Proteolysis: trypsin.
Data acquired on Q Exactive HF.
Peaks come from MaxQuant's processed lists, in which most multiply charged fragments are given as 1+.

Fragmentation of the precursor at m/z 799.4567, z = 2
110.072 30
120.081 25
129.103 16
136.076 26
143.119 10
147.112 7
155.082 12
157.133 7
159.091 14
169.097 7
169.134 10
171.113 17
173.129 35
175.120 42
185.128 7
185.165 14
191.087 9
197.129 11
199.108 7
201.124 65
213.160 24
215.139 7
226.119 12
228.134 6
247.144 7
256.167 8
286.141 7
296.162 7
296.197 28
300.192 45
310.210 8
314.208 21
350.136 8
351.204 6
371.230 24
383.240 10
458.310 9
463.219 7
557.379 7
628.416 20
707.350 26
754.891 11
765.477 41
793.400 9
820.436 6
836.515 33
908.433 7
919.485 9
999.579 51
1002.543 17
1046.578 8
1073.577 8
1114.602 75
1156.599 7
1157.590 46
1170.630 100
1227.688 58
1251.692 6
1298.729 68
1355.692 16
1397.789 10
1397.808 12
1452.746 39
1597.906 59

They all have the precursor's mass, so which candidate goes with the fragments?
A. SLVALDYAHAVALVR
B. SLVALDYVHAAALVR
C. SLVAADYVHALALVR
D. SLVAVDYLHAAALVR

The answer is SLVALDYAHAVALVR, option A. Matched b and y ions: 15 for A, 11 for B, 8 for C and 8 for D.

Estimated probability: 99%
Fragment assignments:
y1 175.120
y4 458.310
y5 557.379
y6 628.416
y7 765.477
y7^2 383.240
y8 836.515
y9 999.579
y10 1114.602
y11 1227.688
y12 1298.729
y13 1397.789
b2 201.124
b3 300.192
b4 371.230
a2 173.129
precursor 1597.906
internal VA-CO 143.119
internal AL-CO 157.133
internal VA 171.113
internal AL 185.128
internal LV-CO 185.165
internal LV 213.160
internal DYA 350.136
internal ALDY 463.219
immonium H 110.072
immonium Y 136.076